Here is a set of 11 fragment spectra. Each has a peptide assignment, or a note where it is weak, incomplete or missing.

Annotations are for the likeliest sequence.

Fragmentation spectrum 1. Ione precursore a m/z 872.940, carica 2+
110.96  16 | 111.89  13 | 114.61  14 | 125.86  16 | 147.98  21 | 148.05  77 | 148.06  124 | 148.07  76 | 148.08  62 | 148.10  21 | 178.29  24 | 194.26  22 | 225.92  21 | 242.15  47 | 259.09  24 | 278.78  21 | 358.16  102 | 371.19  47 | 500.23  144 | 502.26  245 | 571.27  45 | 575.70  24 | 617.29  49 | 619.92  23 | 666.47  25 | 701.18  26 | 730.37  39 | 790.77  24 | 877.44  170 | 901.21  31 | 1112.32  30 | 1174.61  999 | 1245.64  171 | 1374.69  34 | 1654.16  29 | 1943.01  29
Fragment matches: 1174.61 y(10); 502.26 y(4); 1245.64 y(11); 877.44 y(7); 500.23 b(4); 358.16 int. VEE; 617.29 y(5); 242.15 b(2); 371.19 b(3); 571.27 b(5); 730.37 y(6); 1374.69 y(12); 259.09 int. EE
ID: [Carbamyl]-VVEEAPSIFLDPETR
P(correct): 90%
Other contenders: none in contention
Mods: carbamylation on the N-terminus | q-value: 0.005

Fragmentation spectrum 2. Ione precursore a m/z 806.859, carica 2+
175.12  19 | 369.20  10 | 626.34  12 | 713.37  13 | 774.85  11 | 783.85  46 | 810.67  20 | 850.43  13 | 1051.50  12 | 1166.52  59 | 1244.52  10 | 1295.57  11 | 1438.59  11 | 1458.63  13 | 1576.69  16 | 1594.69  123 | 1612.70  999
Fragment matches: 1612.70 precursor; 1166.52 y(12); 175.12 y(1); 713.37 y(7); 1458.63 y(14); 850.43 y(8); 626.34 y(6); 1051.50 y(11); 1295.57 y(13); 1438.59 b(15); 1244.52 b(13); 369.20 y(3)
ID: GPYES[Formyl]GSGHSSGLGHR
P(correct): 35%
Other contenders: none in contention

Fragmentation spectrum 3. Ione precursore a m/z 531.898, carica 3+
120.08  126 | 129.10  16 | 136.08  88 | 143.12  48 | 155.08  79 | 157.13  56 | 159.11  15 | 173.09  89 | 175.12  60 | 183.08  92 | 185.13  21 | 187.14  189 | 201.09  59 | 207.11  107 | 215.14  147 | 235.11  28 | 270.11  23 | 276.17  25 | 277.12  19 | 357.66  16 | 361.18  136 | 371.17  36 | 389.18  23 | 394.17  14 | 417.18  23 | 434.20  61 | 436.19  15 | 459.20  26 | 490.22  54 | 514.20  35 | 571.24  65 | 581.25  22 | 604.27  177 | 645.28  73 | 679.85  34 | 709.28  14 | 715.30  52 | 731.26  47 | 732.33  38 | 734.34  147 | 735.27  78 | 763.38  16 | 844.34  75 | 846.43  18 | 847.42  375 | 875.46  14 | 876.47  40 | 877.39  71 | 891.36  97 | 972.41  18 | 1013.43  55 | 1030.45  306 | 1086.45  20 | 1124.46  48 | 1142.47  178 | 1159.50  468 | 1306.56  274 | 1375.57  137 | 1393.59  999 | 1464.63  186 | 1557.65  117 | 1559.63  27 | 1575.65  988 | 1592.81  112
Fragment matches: no ion series assigned
ID: none found

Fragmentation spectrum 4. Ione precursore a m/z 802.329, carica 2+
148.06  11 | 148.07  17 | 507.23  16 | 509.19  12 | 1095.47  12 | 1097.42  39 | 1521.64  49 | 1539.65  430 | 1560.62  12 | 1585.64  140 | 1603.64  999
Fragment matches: 1603.64 precursor; 1097.42 b(10); 507.23 y(4); 1095.47 y(10); 509.19 b(4)
ID: ELEDATETADAM[Oxidation]NR with a sodium ion in place of a proton (+21.982 Da) (unlocalised)
P(correct): 40%
Other contenders: none in contention

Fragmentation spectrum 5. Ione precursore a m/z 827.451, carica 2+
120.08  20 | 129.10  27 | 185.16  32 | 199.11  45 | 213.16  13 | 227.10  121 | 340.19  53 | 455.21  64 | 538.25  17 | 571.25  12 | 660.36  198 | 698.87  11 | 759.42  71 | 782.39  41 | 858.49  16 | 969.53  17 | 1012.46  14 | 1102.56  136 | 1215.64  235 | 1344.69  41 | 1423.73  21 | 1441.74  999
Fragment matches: 1441.74 y(13); 1215.64 y(11); 660.36 y(6); 1102.56 y(10); 227.10 int. PE; 759.42 y(7); 455.21 int. PELD; 340.19 int. PEL; 199.11 int. PE-CO; 1344.69 y(12); 185.16 a(2); 129.10 y(1)-H2O; 1423.73 y(13)-H2O; 969.53 y(9)-H2O; 858.49 y(8); 213.16 b(2)
ID: LVPELDT[Formyl]VVPLESSK
P(correct): 90%
Other contenders: none in contention
Mods: formylation on T7 | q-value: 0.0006

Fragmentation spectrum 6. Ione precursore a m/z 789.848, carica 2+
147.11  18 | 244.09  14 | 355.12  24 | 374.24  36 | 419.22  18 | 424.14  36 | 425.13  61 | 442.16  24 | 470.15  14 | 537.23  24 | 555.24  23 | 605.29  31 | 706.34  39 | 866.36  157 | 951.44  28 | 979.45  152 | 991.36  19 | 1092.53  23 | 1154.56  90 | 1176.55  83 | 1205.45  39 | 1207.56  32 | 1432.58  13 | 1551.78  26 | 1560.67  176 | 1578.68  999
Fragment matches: 1578.68 precursor; 1154.56 y(11); 425.13 b(4); 1205.45 b(11); 374.24 y(4); 991.36 b(9); 147.11 y(1); 1432.58 b(14)
ID: EASDPQPEDVDGGLK, carrying a sodium ion in place of a proton (+21.982 Da) at an undetermined site
P(correct): 40%
Other contenders: none in contention

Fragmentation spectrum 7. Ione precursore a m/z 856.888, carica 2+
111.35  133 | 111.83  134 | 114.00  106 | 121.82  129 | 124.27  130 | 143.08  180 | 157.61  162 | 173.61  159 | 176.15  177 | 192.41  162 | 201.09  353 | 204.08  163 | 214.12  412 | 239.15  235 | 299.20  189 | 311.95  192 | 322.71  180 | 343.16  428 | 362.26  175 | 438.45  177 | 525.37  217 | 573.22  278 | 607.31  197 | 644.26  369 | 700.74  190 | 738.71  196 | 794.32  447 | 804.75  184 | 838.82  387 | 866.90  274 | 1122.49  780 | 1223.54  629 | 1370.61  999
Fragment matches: 1370.61 y(11); 1122.49 y(9); 1223.54 y(10); 794.32 y(6); 343.16 b(3); 214.12 b(2); 201.09 int. AE; 143.08 b(1)
ID: [Carbamyl]-VAEFTTNLMEEEEK
P(correct): 35%
Other contenders: none in contention

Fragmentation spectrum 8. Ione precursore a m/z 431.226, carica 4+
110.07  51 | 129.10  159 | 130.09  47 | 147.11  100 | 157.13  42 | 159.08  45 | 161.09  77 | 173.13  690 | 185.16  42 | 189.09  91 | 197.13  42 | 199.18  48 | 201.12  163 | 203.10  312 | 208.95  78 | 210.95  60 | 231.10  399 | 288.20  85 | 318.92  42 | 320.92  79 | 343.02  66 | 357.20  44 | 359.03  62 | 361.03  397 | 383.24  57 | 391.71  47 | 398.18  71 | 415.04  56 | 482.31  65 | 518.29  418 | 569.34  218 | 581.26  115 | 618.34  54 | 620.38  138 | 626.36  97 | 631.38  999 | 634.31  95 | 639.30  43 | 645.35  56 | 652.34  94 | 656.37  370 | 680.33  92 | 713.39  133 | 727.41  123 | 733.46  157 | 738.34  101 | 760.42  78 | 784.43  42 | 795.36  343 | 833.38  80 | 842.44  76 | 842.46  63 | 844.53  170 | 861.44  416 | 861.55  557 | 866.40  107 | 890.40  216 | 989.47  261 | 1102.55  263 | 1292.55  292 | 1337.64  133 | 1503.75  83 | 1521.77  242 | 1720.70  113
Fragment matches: 173.13 a(2); 861.44 precursor++; 656.37 y(6); 1521.77 y(14); 569.34 y(5); 201.12 b(2); 129.10 y(1)-H2O; 1337.64 y(12); 727.41 y(7); 147.11 y(1); 1503.75 y(14)-H2O; 842.44 y(8); 482.31 y(4); 383.24 y(3); 110.07 immonium H; 130.09 y(1)-NH3
ID: TVAIH[Carbamidomethyl]SDVDASSVHVK
P(correct): 55%
Other contenders: TVAIHSD[Carbamidomethyl]VDASSVHVK (10%)

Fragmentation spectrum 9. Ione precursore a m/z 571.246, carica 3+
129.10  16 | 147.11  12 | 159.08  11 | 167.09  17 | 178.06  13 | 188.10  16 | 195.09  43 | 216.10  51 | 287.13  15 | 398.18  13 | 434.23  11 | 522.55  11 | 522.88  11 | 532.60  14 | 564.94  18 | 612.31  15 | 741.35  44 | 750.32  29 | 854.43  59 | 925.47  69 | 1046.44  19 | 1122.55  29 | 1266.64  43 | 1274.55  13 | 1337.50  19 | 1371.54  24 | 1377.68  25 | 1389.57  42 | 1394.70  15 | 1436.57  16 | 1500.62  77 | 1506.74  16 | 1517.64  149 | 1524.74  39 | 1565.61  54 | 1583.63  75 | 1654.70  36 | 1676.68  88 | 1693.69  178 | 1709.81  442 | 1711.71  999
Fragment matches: 1711.71 precursor; 1517.64 y(13); 1500.62 y(13)-NH3; 1565.61 b(14); 195.09 b(2); 1389.57 y(12); 1654.70 y(14); 750.32 y(13)-H2O++; 1337.50 b(12); 167.09 a(2); 1436.57 b(13); 129.10 y(1)-H2O; 1274.55 y(11); 147.11 y(1)
ID: GHQDVEAAQAEYVEK, carrying a calcium ion in place of two protons (+37.947 Da) at an undetermined site
P(correct): 90%
Other contenders: none in contention

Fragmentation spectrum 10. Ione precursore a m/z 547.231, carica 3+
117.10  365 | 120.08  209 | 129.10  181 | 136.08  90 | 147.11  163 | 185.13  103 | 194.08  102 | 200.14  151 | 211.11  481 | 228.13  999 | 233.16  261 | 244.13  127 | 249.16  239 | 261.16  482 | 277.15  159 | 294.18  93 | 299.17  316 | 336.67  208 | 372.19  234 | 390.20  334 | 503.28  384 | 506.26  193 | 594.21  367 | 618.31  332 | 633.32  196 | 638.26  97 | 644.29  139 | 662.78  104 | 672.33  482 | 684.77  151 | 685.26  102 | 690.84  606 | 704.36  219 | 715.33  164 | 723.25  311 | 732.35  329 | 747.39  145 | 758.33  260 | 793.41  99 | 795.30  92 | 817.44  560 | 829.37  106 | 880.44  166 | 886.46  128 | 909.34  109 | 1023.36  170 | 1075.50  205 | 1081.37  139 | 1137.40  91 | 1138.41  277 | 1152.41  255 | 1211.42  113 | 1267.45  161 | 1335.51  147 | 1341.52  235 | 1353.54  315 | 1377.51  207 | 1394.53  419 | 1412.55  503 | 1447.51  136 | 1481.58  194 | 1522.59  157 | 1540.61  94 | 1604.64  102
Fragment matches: 228.13 b(2); 1412.55 y(12); 261.16 y(2); 211.11 b(2)-NH3; 1394.53 y(12)-H2O; 503.28 y(4); 390.20 y(3); 618.31 y(5); 732.35 y(6); 299.17 b(3); 723.25 b(6); 1341.52 y(11); 372.19 y(3)-H2O; 129.10 y(1)-H2O; 715.33 y(6)-NH3; 147.11 y(1); 1522.59 y(13)-H2O; 200.14 a(2); 1081.37 y(9)-H2O; 244.13 y(2)-NH3; 829.37 y(7)-NH3; 185.13 int. AL; 1540.61 y(13); 1137.40 b(10)
ID: VQALEEANNDLENK and an iron(III) ion in place of three protons (+52.911 Da), position not fixed by the fragments
P(correct): 90%
Other contenders: none in contention

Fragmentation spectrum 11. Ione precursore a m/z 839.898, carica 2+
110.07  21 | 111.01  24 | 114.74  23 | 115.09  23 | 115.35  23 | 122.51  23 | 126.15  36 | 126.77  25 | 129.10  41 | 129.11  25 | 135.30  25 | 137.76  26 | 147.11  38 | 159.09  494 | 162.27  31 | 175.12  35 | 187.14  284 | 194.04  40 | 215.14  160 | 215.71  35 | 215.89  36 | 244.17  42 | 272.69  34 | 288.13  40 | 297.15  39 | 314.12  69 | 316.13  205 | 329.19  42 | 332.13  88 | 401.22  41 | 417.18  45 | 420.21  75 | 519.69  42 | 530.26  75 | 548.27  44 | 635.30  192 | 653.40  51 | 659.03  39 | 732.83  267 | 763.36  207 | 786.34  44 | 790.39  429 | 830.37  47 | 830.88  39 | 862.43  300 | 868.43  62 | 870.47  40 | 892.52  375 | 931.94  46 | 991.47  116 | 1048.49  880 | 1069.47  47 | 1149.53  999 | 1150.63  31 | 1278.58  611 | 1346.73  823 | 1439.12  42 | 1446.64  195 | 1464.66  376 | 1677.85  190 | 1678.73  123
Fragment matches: 1149.53 y(11); 1048.49 y(10); 1278.58 y(12); 159.09 immonium W; 1464.66 y(13); 862.43 y(8); 187.14 a(2); 732.83 y(13)++; 763.36 y(7); 316.13 int. WE; 1446.64 y(13)-H2O; 635.30 y(6); 215.14 b(2); 991.47 y(9); 530.26 b(4); 420.21 y(4); 417.18 int. WET; 548.27 y(5); 401.22 b(3); 129.10 y(1)-H2O; 288.13 int. WE-CO; 830.88 precursor-H2O++; 147.11 y(1)
ID: TLWETGEVQSQSAS[Formyl]K
P(correct): 45%
Other contenders: TLWETGEVQSQS[Formyl]ASK (40%)

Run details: Sample: Mus musculus. Proteolysis: trypsin. MS/MS acquired on Orbitrap Fusion Lumos. Multiply charged fragments may be listed at their singly charged m/z, since the data were charge-deconvoluted.